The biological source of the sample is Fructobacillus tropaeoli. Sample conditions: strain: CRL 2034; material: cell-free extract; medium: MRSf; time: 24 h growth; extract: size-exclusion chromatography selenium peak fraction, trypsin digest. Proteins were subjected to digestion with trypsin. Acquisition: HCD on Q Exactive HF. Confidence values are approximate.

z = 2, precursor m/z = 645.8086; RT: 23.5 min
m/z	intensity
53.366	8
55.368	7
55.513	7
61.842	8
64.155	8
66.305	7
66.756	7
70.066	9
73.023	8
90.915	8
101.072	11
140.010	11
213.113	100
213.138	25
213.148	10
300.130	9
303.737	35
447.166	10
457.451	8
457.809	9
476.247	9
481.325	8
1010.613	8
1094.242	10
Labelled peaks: 476.247 y5, 300.130 b3 +ANN, 447.166 b4 +M[+15.9949], 70.066 imm P, 101.072 imm Q
Suggested sequence: ANNM[+15.9949]PSALSGGQK (confidence 90%)
Chemical formula: C51H87N17O20S; Calculated mass: 1289.6034 Da; Error: -0.6 ppm; Matched intensity: 14%; Bond coverage: 3 of 12; Organism: Fructobacillus tropaeoli; Neutral mass: 1289.603 Da